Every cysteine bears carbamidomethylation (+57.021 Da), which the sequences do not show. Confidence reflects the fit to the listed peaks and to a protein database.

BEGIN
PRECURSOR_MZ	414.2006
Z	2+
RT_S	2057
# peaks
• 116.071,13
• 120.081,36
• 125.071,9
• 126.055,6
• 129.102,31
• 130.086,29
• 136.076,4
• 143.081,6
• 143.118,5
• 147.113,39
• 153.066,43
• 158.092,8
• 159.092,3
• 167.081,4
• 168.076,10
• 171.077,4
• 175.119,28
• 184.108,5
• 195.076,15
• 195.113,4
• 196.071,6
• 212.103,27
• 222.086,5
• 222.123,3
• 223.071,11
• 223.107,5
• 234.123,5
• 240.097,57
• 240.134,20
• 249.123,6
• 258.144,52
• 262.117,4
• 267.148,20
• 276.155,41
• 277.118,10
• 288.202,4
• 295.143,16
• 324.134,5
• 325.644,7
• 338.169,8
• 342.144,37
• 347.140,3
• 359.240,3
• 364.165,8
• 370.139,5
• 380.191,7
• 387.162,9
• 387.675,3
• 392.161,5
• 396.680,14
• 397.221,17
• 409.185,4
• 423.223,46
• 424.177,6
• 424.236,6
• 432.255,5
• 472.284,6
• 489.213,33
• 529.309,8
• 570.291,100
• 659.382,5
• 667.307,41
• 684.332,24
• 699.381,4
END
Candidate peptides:
1) [Acetyl]-TNFFEK: 0.99
Molecular formula: C39H54N8O12 | Monoisotopic mass: 826.3861 Da | Measured neutral mass: 826.387 Da
Annotated peaks: {"y1": 147.11, "y2": 276.16, "y3": 423.22, "y4": 570.29, "y5": 684.33, "y1-H2O": 129.10, "y1-NH3": 130.09, "y2-H2O": 258.14, "y5-NH3": 667.31, "b2-H2O": 240.10, "b3-H2O": 387.16, "a1": 116.07, "internal-NF-CO": 234.12, "internal-FE-CO": 249.12, "internal-NF": 262.12, "internal-FF-CO": 267.15, "internal-FE": 277.12, "internal-FF": 295.14, "internal-NFF": 409.19, "immonium F": 120.08}

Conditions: Taxonomy: Homo sapiens. The peptides come from proteins digested with trypsin. The experiment used HCD for fragmentation.